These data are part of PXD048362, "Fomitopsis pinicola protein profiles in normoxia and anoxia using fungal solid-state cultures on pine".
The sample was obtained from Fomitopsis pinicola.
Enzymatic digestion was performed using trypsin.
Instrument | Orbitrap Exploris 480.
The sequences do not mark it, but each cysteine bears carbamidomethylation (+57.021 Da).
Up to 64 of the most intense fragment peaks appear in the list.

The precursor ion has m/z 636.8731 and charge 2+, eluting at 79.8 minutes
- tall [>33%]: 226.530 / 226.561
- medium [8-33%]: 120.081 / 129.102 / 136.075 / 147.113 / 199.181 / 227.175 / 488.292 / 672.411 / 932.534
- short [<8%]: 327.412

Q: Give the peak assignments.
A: {"y1 +K": 147.113, "y4 +PML": 488.292, "y6 +AI": 672.411, "y8 +PY": 932.534, "b2 +LI": 227.175, "y1-18": 129.102, "a2": 199.181, "imm(Y)": 136.075}

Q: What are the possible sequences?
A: LINPYAIPMLK
P(correct): 99%

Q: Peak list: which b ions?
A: b2.

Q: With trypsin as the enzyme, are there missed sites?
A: No, none.

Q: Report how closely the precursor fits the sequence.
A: theoretical_mz=636.8729; error=+0.4 ppm.

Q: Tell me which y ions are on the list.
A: y1, y4, y6 and y8.